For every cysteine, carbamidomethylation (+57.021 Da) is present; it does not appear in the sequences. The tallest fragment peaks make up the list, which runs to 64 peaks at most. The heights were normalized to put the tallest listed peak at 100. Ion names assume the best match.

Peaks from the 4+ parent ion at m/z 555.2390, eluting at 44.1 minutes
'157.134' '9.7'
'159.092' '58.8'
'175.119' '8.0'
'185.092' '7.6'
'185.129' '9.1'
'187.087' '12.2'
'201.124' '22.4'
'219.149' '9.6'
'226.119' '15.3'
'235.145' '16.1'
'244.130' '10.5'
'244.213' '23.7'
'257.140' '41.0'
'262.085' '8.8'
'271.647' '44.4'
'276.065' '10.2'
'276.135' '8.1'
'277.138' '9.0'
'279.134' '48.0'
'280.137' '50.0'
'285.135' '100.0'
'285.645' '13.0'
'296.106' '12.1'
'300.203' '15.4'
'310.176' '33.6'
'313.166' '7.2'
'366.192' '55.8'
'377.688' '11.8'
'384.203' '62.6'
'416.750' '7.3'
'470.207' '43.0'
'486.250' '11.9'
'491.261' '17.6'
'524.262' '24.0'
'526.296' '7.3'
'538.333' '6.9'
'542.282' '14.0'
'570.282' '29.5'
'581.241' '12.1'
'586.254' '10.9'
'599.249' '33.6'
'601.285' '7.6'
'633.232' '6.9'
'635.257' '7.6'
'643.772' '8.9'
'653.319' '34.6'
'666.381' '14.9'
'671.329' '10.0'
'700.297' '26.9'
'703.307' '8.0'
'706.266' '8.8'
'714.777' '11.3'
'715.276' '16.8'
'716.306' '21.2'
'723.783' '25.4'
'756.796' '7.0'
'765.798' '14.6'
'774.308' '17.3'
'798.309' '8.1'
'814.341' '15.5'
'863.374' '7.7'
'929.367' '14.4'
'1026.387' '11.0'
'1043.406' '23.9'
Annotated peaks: 310.176 [y2], 470.207 [y3], 599.249 [y4], 700.297 [y5], 814.341 [y6], 929.367 [y7], 1043.406 [y8], 586.254 [y9^2+], 643.772 [y10^2+], 723.783 [y11^2+], 774.308 [y12^2+], 285.135 [b2], 384.203 [b3], 570.282 [b4], 285.645 [b4^2+], 671.329 [b5], 581.241 [y4-H2O], 1026.387 [y8-NH3], 635.257 [y10-NH3^2+], 714.777 [y11-H2O^2+], 715.276 [y11-NH3^2+], 765.798 [y12-NH3^2+], 366.192 [b3-H2O], 653.319 [b5-H2O], 377.688 [b6-H2O^2+], 257.140 [a2], 244.130 [int(DK)], 262.085 [int(TC)], 276.065 [int(CD)], 159.092 [W immonium]
Putative peptide: HFVWTTCDKNDNTECYK, 0.99
Calculated mass: 2216.9255 Da
Error: +0.6 ppm
Backbone bonds with an ion: 14 of 16
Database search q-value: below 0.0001
Order not shown by the fragments: H1-F2, Y16-K17

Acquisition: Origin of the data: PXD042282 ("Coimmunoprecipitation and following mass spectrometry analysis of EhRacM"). The sample was sourced from Entamoeba histolytica HM-1:IMSS. Experimental condition: strain: HM-1:IMSS; material: trophozoites; genotype: empty vector (pEhEx-HA mock); treatment: DSP crosslinking; medium: BIS medium; extract: anti-HA co-immunoprecipitation eluate. The digesting enzyme was trypsin. Instrument: Orbitrap Fusion Lumos.